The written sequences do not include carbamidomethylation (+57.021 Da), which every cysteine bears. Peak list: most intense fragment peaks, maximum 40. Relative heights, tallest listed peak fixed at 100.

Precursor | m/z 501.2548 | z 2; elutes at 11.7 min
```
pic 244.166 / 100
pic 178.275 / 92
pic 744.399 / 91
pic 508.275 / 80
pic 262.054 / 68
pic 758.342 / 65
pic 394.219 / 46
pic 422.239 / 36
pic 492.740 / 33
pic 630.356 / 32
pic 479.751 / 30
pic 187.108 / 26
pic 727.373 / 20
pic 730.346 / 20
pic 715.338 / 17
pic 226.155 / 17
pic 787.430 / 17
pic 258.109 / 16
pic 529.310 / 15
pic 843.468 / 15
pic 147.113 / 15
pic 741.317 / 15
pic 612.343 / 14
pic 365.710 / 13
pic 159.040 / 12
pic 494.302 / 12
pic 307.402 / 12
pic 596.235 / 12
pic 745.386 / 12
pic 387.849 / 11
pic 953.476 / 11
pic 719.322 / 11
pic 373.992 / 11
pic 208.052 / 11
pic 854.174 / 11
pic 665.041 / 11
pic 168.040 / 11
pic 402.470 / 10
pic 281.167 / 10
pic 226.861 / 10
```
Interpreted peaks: 147.113 [y1], 244.166 [y2], 529.310 [y4], 630.356 [y5], 744.399 [y6], 843.468 [y7], 422.239 [y7++], 159.040 [b1], 258.109 [b2], 758.342 [b6], 226.155 [y2-H2O], 612.343 [y5-H2O], 727.373 [y6-NH3], 741.317 [b6-NH3], 730.346 [a6], 492.740 [p-NH3++]
Peptide: (carb)-DVNTREPK, 90%
PTMs: carbamylation on the N-terminus
Formula: C40H68N14O16
Theoretical neutral mass: 1000.4938 Da
Intensity explained: 48%
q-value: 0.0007
Precursor neutral mass: 1000.495 Da

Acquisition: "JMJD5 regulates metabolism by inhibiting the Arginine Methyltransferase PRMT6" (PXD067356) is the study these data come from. Organisms in this study: Homo sapiens and Mus musculus. Experimental condition: genotype: JMJD5 catalytically dead mutant. Protease: trypsin. Which instrument and fragmentation? Orbitrap Fusion Lumos and HCD.